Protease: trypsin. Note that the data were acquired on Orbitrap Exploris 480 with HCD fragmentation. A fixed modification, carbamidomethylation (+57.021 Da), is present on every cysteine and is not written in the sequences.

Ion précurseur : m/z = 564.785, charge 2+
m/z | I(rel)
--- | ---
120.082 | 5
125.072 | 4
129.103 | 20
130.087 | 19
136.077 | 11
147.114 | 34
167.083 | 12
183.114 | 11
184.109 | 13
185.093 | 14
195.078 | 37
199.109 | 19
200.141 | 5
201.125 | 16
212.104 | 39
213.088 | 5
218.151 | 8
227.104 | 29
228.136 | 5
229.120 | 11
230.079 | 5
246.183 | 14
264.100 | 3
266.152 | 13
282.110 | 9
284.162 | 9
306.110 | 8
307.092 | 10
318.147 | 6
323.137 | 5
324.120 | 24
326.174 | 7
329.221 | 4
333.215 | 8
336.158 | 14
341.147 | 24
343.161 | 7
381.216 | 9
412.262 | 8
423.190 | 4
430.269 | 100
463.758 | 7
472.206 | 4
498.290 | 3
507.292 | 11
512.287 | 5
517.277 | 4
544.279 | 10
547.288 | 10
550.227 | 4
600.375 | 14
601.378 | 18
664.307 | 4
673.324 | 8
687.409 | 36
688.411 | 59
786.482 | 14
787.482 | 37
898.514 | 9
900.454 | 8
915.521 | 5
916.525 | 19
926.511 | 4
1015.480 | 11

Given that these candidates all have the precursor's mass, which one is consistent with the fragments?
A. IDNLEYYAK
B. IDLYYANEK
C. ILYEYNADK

Answer: A
Ion matches (b and y): 9 for A, 4 for B and 2 for C.

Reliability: 0.99
What each peak is: [(147.114, "y(1)+ +K"), (218.151, "y(2)+ +A"), (381.216, "y(3)+ +Y"), (544.279, "y(4)+ +Y"), (673.324, "y(5)+ +E"), (900.454, "y(7)+ +NL"), (1015.480, "y(8)+ +D"), (229.120, "b(2)+ +ID"), (343.161, "b(3)+ +N"), (129.103, "y(1)-H2O+"), (130.087, "y(1)-NH3+"), (200.141, "y(2)-H2O+"), (201.125, "a(2)+"), (136.077, "immonium Y")]